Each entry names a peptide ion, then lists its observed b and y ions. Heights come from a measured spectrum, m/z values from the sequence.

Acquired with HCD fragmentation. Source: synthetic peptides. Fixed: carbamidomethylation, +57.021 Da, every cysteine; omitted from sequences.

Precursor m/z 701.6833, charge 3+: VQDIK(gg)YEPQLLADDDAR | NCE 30
175.119 50 y1
181.095 10 y3(2+)
228.134 310 b2
246.156 430 y2
343.161 330 b3
361.183 130 y3
388.183 20 y7(2+)
456.245 80 b4
476.210 160 y4
495.748 20 b7(2+)
544.275 30 b8(2+)
557.280 270 y10(2+)
591.237 320 y5
608.304 60 b9(2+)
662.274 999 y6
664.846 40 b10(2+)
698.383 80 b5
775.358 849 y7
824.402 80 y13(2+)
861.446 60 b6
880.944 50 y14(2+)
888.442 480 y8
938.458 30 y15(2+)
990.489 170 b7
1016.501 70 y9
1113.553 400 y10
1215.600 60 b9
1242.596 70 y11
1328.684 20 b10
1405.659 70 y12

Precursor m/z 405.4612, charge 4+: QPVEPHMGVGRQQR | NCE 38
175.119 460 y1
226.119 50 b2
294.172 20 y4(2+)
303.178 60 y2
322.683 50 y5(2+)
356.854 290 y9(3+)
372.217 50 y6(2+)
389.205 50 y10(3+)
400.728 519 y7(2+)
431.236 100 y3
466.248 999 y8(2+)
488.239 20 b9(2+)
534.778 559 y9(2+)
583.304 300 y10(2+)
587.337 20 y4
644.359 100 y5
647.825 30 y11(2+)
697.359 20 y12(2+)
800.449 30 y7
931.489 20 y8

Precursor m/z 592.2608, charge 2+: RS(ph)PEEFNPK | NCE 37
147.113 220 y1
244.166 999 y2
324.107 420 b2
358.208 80 y3
505.277 50 y4
550.202 90 b4
634.320 30 y5
679.245 220 b5
763.362 30 y6
826.313 140 b6
860.415 290 y7
940.356 200 b7

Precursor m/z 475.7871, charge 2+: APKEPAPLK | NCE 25
147.113 150 y1
169.097 140 b2
260.197 30 y2
297.192 90 b3
346.192 80 b7(2+)
357.250 140 y3
391.742 460 y7(2+)
402.734 20 b8(2+)
426.235 230 b4
428.287 20 y4
440.269 999 y8(2+)
523.287 20 b5
525.340 380 y5
594.325 90 b6
654.382 170 y6
691.377 10 b7
782.477 250 y7
804.461 120 b8
879.530 30 y8

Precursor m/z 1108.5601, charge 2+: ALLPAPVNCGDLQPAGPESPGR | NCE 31
175.119 20 y1
185.128 230 b2
298.213 70 b3
329.193 130 y3
395.265 50 b4
416.225 110 y4
466.302 20 b5
642.321 100 y6
699.342 200 y7
867.432 999 y9
875.912 380 y17(2+)
911.431 80 y18(2+)
959.957 380 y19(2+)
995.490 120 y10
1016.499 100 y20(2+)
1108.575 400 y11
1223.601 50 y12
1280.623 140 y13
1440.654 120 y14
1554.697 190 y15
1653.765 20 y16
1750.818 240 y17
1821.855 30 y18
1918.908 120 y19

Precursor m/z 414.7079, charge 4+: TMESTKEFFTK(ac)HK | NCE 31
147.113 629 y1
233.095 559 b2
278.166 50 y4(2+)
284.172 739 y2
351.700 90 y5(2+)
425.235 90 y6(2+)
432.231 40 y10(3+)
454.277 539 y3
553.803 160 y8(2+)
555.325 999 y4
604.327 60 y9(2+)
647.843 400 y10(2+)
702.393 549 y5
712.364 250 y11(2+)
849.462 410 y6
978.504 400 y7

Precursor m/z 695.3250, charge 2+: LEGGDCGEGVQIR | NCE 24
175.119 170 y1
243.134 549 b2
288.203 100 y2
300.155 80 b3
357.177 30 b4
416.262 360 y3
459.727 100 y8(2+)
472.204 140 b5
515.330 60 y4
517.240 50 y9(2+)
545.751 20 y10(2+)
572.352 430 y5
574.262 719 y11(2+)
632.234 70 b6
638.783 300 y12(2+)
689.256 30 b7
701.394 110 y6
758.416 400 y7
818.299 90 b8
875.320 30 b9
918.446 320 y8
974.388 100 b10
1033.473 110 y9
1090.495 130 y10
1102.447 50 b11
1147.516 999 y11
1215.531 70 b12
1276.559 60 y12

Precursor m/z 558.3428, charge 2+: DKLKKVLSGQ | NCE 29
147.076 519 y1
204.098 310 y2
244.129 400 b2
291.130 330 y3
357.213 300 b3
404.214 190 y4
413.281 40 b7(2+)
436.782 80 y8(2+)
456.797 130 b8(2+)
485.308 320 b4
500.829 999 y9(2+)
503.282 90 y5
613.403 140 b5
631.377 360 y6
712.472 190 b6
759.472 539 y7
825.556 320 b7
872.556 629 y8
912.588 160 b8
969.609 200 b9